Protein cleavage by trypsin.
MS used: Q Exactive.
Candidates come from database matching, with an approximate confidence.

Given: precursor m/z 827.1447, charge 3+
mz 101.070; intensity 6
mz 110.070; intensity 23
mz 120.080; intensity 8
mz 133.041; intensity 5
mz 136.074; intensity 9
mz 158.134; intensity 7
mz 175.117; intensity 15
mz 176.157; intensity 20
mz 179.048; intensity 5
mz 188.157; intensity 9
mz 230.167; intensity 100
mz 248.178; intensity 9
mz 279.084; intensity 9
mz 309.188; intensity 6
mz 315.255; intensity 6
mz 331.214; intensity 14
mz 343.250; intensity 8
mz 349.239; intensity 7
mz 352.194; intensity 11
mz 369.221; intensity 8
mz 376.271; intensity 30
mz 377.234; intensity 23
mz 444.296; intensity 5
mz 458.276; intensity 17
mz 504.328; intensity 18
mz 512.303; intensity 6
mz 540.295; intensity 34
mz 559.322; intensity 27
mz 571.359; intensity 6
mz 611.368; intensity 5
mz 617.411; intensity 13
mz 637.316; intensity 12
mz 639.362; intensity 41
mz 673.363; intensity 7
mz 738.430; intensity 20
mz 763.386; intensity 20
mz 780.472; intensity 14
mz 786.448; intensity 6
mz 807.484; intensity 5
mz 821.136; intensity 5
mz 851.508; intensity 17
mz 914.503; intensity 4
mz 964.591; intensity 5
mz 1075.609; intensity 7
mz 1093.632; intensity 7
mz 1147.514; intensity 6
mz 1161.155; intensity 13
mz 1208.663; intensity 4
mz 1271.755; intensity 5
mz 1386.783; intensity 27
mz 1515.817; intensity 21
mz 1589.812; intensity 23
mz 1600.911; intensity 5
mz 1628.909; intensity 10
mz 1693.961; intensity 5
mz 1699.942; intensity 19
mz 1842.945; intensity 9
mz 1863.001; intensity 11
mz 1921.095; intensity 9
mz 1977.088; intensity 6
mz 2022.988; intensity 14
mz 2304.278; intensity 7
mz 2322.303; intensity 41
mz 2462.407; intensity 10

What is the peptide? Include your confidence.
(tmt)-TLDNLQK(tmt)DEIAYIQK(tmt)
How sure: 99%
Lower-ranked matches: none close

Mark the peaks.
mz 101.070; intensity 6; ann Q immonium
mz 110.070; intensity 23; ann ?
mz 120.080; intensity 8; ann ?
mz 133.041; intensity 5; ann ?
mz 136.074; intensity 9; ann Y immonium
mz 158.134; intensity 7; ann ?
mz 175.117; intensity 15; ann ?
mz 176.157; intensity 20; ann ?
mz 179.048; intensity 5; ann ?
mz 188.157; intensity 9; ann ?
mz 230.167; intensity 100; ann tag ion
mz 248.178; intensity 9; ann ?
mz 279.084; intensity 9; ann ?
mz 309.188; intensity 6; ann ?
mz 315.255; intensity 6; ann ?
mz 331.214; intensity 14; ann b1
mz 343.250; intensity 8; ann ?
mz 349.239; intensity 7; ann ?
mz 352.194; intensity 11; ann ?
mz 369.221; intensity 8; ann ?
mz 376.271; intensity 30; ann y1
mz 377.234; intensity 23; ann ?
mz 444.296; intensity 5; ann b2
mz 458.276; intensity 17; ann ?
mz 504.328; intensity 18; ann y2
mz 512.303; intensity 6; ann ?
mz 540.295; intensity 34; ann ?
mz 559.322; intensity 27; ann b3
mz 571.359; intensity 6; ann ?
mz 611.368; intensity 5; ann ?
mz 617.411; intensity 13; ann y3
mz 637.316; intensity 12; ann ?
mz 639.362; intensity 41; ann ?
mz 673.363; intensity 7; ann b4
mz 738.430; intensity 20; ann ?
mz 763.386; intensity 20; ann ?
mz 780.472; intensity 14; ann y4
mz 786.448; intensity 6; ann b5
mz 807.484; intensity 5; ann ?
mz 821.136; intensity 5; ann p-H2O+++
mz 851.508; intensity 17; ann y5
mz 914.503; intensity 4; ann b6
mz 964.591; intensity 5; ann y6
mz 1075.609; intensity 7; ann ?
mz 1093.632; intensity 7; ann y7
mz 1147.514; intensity 6; ann ?
mz 1161.155; intensity 13; ann ?
mz 1208.663; intensity 4; ann y8
mz 1271.755; intensity 5; ann b7
mz 1386.783; intensity 27; ann b8
mz 1515.817; intensity 21; ann b9
mz 1589.812; intensity 23; ann ?
mz 1600.911; intensity 5; ann a10
mz 1628.909; intensity 10; ann b10
mz 1693.961; intensity 5; ann y10
mz 1699.942; intensity 19; ann b11
mz 1842.945; intensity 9; ann ?
mz 1863.001; intensity 11; ann b12
mz 1921.095; intensity 9; ann y12
mz 1977.088; intensity 6; ann ?
mz 2022.988; intensity 14; ann ?
mz 2304.278; intensity 7; ann ?
mz 2322.303; intensity 41; ann ?
mz 2462.407; intensity 10; ann ?